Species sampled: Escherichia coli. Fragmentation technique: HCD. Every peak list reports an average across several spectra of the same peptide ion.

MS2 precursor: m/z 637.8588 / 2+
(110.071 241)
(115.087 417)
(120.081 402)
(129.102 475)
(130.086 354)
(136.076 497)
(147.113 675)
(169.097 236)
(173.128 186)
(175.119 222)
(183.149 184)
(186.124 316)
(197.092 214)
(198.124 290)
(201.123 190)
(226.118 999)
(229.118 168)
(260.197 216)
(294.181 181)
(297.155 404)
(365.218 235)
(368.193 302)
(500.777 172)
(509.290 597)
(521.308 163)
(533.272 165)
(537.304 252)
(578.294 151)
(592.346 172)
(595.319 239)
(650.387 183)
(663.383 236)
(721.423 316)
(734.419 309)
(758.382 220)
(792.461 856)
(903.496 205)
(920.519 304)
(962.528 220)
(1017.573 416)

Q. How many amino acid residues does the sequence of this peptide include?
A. 13 residues long.

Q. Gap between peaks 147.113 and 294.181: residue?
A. gap=147.068; residue=phenylalanine (F); residue mass=147.068

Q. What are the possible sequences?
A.
#1 VNVDLAAAGVAFK: 0.99

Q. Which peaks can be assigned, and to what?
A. 147.113 = y1, 294.181 = y2, 365.218 = y3, 521.308 = y5, 592.346 = y6, 663.383 = y7, 734.419 = y8, 962.528 = y10, 129.102 = y1-H2O, 130.086 = y1-NH3, 197.092 = b2-NH3, 186.124 = a2, 120.081 = imm F
Probably mixed in: SGLPQAALNYIK (2+, m/z 637.86): 260.197 = y2, 537.304 = y4, 650.387 = y5, 721.423 = y6, 792.461 = y7, 920.519 = y8, 1017.573 = y9